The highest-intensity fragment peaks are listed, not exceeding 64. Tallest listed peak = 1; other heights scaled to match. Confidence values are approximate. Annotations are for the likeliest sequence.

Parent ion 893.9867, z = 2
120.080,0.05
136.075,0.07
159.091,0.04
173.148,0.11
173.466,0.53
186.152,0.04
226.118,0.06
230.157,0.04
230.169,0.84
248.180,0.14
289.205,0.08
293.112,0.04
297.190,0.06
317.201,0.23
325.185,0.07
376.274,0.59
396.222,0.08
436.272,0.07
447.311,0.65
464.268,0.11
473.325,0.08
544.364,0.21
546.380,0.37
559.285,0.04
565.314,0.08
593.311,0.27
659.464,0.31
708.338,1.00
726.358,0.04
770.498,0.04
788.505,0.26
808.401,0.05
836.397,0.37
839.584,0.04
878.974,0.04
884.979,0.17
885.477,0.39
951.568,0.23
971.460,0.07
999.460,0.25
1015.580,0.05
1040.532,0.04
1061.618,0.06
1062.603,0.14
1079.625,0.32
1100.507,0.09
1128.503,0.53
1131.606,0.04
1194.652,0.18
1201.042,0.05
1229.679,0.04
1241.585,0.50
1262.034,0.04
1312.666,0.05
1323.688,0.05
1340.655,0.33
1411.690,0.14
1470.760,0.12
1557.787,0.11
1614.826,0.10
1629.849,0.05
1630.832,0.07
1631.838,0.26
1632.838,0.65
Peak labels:
immonium F	120.080
immonium Y	136.075
cleaved tag	230.169
a1	289.205
int. YE	293.112
b1	317.201
y1	376.274
a2	436.272
y2	447.311
b2	464.268
y3	546.380
a3	565.314
b3	593.311
y4	659.464
b4	708.338
y5-H2O	770.498
y5	788.505
a5	808.401
b5	836.397
prec-H2O++	884.979
prec-NH3++	885.477
y6	951.568
a6	971.460
b6	999.460
y7-H2O	1061.618
y7-NH3	1062.603
y7	1079.625
a7	1100.507
b7	1128.503
y8	1194.652
b8	1241.585
a9	1312.666
y9	1323.688
b9	1340.655
b10	1411.690
y10	1470.760
Hits:
* (tmt)-SFEDQYELVAK(tmt) [0.99]
Modified residues: a TMT 6/10/11-plex tag on the N-terminus and a TMT 6/10/11-plex tag on K11; Molecular formula: C76[13C]8H129N15[15N]2O25; Theoretical neutral mass: 1785.9555 Da; Precursor error: +1.9 ppm; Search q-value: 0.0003; From protein: alpha-glucosidase (CTHT_0031850, G0S4V9); Organism: Chaetomium thermophilum; Neutral mass: 1785.959 Da; Order not shown by the fragments: none

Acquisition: The sample under study is from Thermochaetoides thermophila. The sample: strain: CGMCC 3.17990; material: mycelium; medium: CCM medium; time: 3 days growth; temperature: 30, 50 and 55 °C mixed in one TMT set; fraction: 11. The proteins underwent trypsin digestion. Instrument: Q Exactive Plus (fragmentation by HCD).